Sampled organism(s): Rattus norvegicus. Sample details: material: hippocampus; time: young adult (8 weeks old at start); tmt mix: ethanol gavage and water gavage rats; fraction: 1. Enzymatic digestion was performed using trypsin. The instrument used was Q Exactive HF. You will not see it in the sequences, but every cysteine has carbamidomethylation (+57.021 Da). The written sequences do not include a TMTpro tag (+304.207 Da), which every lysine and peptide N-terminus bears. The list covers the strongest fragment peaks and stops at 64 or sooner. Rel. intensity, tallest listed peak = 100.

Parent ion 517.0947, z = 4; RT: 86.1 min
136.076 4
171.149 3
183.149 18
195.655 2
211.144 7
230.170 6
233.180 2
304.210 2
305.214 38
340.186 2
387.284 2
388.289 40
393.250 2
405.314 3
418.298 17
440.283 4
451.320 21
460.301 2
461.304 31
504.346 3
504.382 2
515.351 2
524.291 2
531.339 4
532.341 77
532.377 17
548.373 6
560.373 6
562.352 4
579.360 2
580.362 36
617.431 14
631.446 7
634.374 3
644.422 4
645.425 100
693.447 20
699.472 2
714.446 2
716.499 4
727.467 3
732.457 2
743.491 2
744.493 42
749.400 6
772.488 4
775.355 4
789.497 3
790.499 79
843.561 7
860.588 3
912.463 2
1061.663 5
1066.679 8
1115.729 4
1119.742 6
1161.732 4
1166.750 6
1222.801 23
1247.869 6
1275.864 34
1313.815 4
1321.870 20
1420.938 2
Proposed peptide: LNLVVKPLEK
How sure: 99%
Modified residues: only the fixed ones | Elemental formula: C78[13C]21H172N16[15N]6O23 | Calculated mass: 2064.3492 Da | Error: +0.2 ppm | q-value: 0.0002 | From protein: Ubiquitin-like protein 4A (Ubl4a, B2GV38) | Protein positions: 67-76 | Residues the ladder does not order: none
Matched peaks: int. PL-CO = 183.149; int. PL = 211.144; intact tag = 305.214; int. PLE = 340.186; b1 = 418.298; y1 = 451.320; a2 = 504.346; int. VK-CO = 504.382; b2 = 532.341; int. VK = 532.377; y2-H2O = 562.352; y2 = 580.362; a3 = 617.431; int. VVK = 631.446; b3 = 645.425; y3 = 693.447; a4 = 716.499; b4-NH3 = 727.467; b4 = 744.493; y4-H2O = 772.488; y4 = 790.499; b5 = 843.561; y5 = 1222.801; a6 = 1247.869; b6 = 1275.864; y6 = 1321.870; y7 = 1420.938